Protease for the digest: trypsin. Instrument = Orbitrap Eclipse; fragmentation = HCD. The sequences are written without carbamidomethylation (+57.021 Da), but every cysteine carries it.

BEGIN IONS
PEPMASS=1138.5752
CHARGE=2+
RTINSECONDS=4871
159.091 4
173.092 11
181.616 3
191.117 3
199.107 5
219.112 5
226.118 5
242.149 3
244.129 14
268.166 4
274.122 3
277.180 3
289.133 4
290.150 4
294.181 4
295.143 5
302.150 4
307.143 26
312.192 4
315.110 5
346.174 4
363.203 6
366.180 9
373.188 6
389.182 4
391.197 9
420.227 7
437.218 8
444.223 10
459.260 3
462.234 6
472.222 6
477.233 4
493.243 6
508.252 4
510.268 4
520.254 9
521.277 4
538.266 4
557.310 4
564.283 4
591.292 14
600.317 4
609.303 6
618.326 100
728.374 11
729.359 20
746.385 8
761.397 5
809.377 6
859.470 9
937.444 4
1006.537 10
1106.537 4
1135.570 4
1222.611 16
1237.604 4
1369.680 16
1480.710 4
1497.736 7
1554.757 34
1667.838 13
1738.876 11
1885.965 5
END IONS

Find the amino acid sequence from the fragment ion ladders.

The precursor at m/z 1138.5752 with charge 2+ has a neutral mass of 2275.136 Da.

y series, read from the C-terminus, starting from water plus a proton (19.018):
y2 307.143: +288.125 = a gap that may be C(+57.02) + K (this step gives no order)
y3 420.227: +113.084 = L/I
y4 521.277: +101.050 = T
y5 618.326: +97.049 = P
y6 746.385: +128.059 = Q
y7 859.470: +113.085 = L/I
y8 1006.537: +147.067 = F
y9 1135.570: +129.033 = E
y10 1222.611: +87.041 = S
y11 1369.680: +147.069 = F
y12 1497.736: +128.056 = Q
y13 1554.757: +57.021 = G
y14 1667.838: +113.081 = L/I
y15 1738.876: +71.038 = A
From: last y ion; to: whole peptide (MH+); difference: 537.27 = a gap that this step does not resolve

The b ions, taken from the N-terminus, build up from a proton (1.007):
b2 173.092: +172.085 = a gap that may be A + T (this step gives no order)
b3 244.129: +71.037 = A
b4 391.197: +147.068 = F
b5 538.266: +147.069 = F
b6 609.303: +71.037 = A

Result: {172.085}AFFALGQFSEFLQPTL{288.125}, incomplete where a mass is shown. L = Leu or Ile.

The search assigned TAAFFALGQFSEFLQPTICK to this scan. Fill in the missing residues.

Gap 172.085 -> TA (172.085)
Gap 288.125 -> C[Carbamidomethyl]K (288.126)
The whole peptide comes to 2275.135 Da, against 2275.136 measured.

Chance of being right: 0.99
Assignments: 618.326 [y5]; 1554.757 [y13]; 307.143 [y2]; 729.359 [y6-NH3]; 1369.680 [y11]; 1222.611 [y10]; 244.129 [b3]; 591.292 [b6-H2O]; 1667.838 [y14]; 728.374 [y6-H2O]; 173.092 [b2]; 1738.876 [y15]; 1006.537 [y8]; 366.180 [int. AFF]; 520.254 [b5-H2O]; 391.197 [b4]; 859.470 [y7]; 437.218 [int. AAFF]; 746.385 [y6]; 1497.736 [y12]; 420.227 [y3]; 609.303 [b6]; 363.203 [a4]; 373.188 [b4-H2O]; 472.222 [int. PTIC]; 761.397 [b8-H2O]; 226.118 [b3-H2O]; 295.143 [int. FF]; 199.107 [int. PT]; 219.112 [int. AF]; 289.133 [y2-H2O]; 294.181 [int. PTI-H2O]; 1135.570 [y9]; 538.266 [b5]; 521.277 [y4]; 290.150 [int. AAF]; 477.233 [int. SEFL]; 510.268 [a5]; 312.192 [int. PTI]; 1480.710 [y12-NH3]; 600.317 [y5-H2O]; 274.122 [int. IC]; 191.117 [int. AF-CO]; 242.149 [int. LQ]